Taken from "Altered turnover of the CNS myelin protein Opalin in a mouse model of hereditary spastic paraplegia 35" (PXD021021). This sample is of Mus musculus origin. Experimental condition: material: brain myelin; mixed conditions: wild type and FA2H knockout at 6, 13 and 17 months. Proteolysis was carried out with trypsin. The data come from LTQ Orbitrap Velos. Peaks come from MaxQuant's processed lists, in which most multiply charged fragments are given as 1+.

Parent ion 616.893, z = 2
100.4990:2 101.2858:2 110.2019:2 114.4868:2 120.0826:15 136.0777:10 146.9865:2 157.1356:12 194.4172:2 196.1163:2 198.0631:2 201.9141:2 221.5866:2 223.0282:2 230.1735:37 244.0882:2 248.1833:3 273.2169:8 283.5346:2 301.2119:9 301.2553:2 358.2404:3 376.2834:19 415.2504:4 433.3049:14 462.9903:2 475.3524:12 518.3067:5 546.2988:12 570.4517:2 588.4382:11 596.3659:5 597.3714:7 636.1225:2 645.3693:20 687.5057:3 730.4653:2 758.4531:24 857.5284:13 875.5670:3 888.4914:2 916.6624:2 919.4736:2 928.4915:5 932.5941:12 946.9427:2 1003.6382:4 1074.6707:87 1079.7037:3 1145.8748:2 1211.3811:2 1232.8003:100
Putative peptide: [TMT6plex]-AGGMVLVK[TMT6plex], 99%
Mods: a TMT 6/10/11-plex tag on the N-terminus and a TMT 6/10/11-plex tag on K8
Chemical formula: C50[13C]8H103N11[15N]2O13S
Calculated monoisotopic mass: 1231.7728 Da
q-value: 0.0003
Protein match: SRC kinase signaling inhibitor 1 (Srcin1, Q9QWI6)
Location: 452-459
Protein's organism: Mus musculus
Measured neutral mass: 1231.771 Da
Order not fixed by the main ion series: none
Annotated peaks: intact tag (230.17); a1 (273.22); b1 (301.21); y1 (376.28); b3 (415.25); y2 (475.35); a4 (518.31); b4 (546.30); y3 (588.44); b5 (645.37); y4 (687.51); b6 (758.45); b7 (857.53); y6 (875.57); y7 (932.59); parent (1232.80)